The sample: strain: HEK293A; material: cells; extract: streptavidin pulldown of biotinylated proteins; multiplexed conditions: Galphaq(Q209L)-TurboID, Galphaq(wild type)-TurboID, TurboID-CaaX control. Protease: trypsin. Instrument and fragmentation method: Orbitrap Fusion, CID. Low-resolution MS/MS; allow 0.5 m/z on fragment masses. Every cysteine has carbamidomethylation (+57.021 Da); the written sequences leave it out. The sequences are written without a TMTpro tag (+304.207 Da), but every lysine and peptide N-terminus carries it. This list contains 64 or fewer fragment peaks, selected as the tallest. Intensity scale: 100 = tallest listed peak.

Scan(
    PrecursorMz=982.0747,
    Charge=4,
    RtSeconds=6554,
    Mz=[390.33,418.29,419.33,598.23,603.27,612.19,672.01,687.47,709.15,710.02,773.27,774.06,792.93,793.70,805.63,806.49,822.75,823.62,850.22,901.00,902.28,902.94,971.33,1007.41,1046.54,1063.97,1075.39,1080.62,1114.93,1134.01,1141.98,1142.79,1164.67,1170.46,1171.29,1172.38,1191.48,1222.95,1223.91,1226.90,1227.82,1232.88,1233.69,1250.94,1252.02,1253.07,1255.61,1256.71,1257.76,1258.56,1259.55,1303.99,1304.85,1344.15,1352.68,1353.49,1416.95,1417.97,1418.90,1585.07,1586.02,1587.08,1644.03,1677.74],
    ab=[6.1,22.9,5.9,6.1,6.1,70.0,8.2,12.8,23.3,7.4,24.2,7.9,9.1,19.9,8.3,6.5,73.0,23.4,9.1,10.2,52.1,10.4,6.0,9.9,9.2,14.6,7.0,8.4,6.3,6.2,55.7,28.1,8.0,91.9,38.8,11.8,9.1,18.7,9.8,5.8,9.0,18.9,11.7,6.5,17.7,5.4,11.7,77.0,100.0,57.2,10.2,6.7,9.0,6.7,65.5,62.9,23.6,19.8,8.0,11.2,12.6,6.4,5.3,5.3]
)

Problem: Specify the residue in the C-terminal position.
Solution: It is arginine (R).

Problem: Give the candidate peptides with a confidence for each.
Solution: LPTSSKPPGAVPSNALTNPAPSKLPINSTR (0.99)

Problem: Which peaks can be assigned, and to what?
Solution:
687.47  y6
1232.88  y8 +KL
1585.07  y12
850.22  y13^2 +N
1141.98  y19^2
1191.48  y20^2 +V
1226.90  y21^2 +A
1352.68  y24^2 +PPG
902.28  y24^3
1170.46  y29^3
418.29  b1 +L
1222.95  b6
612.19  b6^2
773.27  b10^2
1644.03  b11 +V
822.75  b11^2
1007.41  b15^2
1063.97  b16^2 +L
1080.62  b24^3
390.33  a1
709.15  b8^2 or y10^2
1255.61  y22^2 or b20^2
1416.95  y10 or b8
419.33  b1 iso1
1223.91  b6 iso1
1233.69  y8 iso1
1586.02  y12 iso1